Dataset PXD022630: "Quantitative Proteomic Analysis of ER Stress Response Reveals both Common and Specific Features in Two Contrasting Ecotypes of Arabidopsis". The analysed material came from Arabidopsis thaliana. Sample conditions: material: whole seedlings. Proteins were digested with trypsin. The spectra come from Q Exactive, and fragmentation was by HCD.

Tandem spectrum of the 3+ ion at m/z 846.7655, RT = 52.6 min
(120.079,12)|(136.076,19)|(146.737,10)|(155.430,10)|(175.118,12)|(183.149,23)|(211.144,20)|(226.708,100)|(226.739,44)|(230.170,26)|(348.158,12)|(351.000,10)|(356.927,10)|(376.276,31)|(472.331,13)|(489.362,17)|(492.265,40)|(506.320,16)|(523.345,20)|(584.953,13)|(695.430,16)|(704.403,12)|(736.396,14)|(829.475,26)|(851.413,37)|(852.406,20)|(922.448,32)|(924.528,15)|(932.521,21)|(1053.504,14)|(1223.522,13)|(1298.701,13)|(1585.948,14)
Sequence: [TMT6plex]-FDPFDAMSTPLYQTATFK[TMT6plex] (confidence 99%)
Backbone bonds with an ion: 9 of 17
Residues the ladder does not order: F1-D2, P3-F4, S8-Y12, Q13-T14, A15-T16
Annotated peaks: y(1) (376.276) | y(2) (523.345) | y(4) (695.430) | y(6) (924.528) | b(2) (492.265) | b(4) (736.396) | b(5) (851.413) | b(6) (922.448) | b(7) (1053.504) | y(2)-17 (506.320) | imm F (120.079) | imm Y (136.076) | tag ion (230.170) | b(5) isotope (852.406)